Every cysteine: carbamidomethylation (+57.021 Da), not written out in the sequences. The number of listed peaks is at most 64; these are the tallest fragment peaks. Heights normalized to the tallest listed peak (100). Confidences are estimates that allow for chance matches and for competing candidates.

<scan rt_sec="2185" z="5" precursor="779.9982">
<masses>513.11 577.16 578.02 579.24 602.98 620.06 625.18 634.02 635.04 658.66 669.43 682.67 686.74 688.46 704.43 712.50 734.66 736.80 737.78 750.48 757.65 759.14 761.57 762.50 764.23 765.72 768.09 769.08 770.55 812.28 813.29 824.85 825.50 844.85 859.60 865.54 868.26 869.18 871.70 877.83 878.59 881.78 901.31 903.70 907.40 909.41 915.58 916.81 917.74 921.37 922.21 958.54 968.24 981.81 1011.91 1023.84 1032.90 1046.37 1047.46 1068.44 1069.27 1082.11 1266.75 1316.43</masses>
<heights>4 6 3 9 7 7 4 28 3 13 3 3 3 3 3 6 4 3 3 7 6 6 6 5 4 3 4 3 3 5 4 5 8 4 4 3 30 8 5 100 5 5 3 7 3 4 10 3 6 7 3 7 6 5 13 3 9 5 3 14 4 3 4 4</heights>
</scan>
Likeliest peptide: LTHKGEVVCELPVDALAEEAPVYHKPSQEPAYYR, probable, 90%
PTMs: only the fixed ones | Theoretical neutral mass: 3894.9251 Da | Protein's organism: Bacillus subtilis | Residues whose order the peaks leave open: L1-V8, C9-E10, P12-L16, E18-A20, P21-E29, P30-R34
Peaks accounted for: 669.43 y5, 868.26 y14^2, 1032.90 y17^2, 1068.44 y18^2, 877.83 y23^3, 915.58 y24^3, 1011.91 y26^3, 1266.75 b11, 634.02 b11^2

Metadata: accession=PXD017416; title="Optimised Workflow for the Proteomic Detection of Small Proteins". The material is from Bacillus subtilis subsp. subtilis str. 168. The sample was digested using trypsin. Ions fragmented via CID. Fragments were measured at unit resolution, so match them within 0.5 m/z.